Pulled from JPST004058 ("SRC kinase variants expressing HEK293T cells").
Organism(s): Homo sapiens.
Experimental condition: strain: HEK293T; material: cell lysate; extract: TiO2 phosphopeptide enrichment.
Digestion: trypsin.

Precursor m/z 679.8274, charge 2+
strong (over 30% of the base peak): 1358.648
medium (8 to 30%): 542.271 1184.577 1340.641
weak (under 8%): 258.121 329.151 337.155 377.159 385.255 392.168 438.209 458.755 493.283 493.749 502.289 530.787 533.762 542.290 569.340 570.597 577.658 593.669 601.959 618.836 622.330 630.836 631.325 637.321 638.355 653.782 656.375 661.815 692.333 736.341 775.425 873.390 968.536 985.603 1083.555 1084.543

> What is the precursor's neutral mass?
Subtract 1.00728 from the m/z and multiply the result by 2: 1357.640 Da.

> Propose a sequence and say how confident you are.
SSTPLHS[+79.9663]PSPIR
Conf.: 99%

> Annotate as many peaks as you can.
y3 at 385.255; y9-H3PO4^2+ at 493.283; y8^2+ at 493.749; y9-NH3^2+ at 533.762; y9^2+ at 542.271; y5 at 569.340; parent-H3PO4^2+ at 630.836; y6-H3PO4 at 638.355; b7-H3PO4 at 692.333; y6 at 736.341; y7-H3PO4 at 775.425; y7 at 873.390; y9 at 1083.555; y10 at 1184.577; parent at 1358.648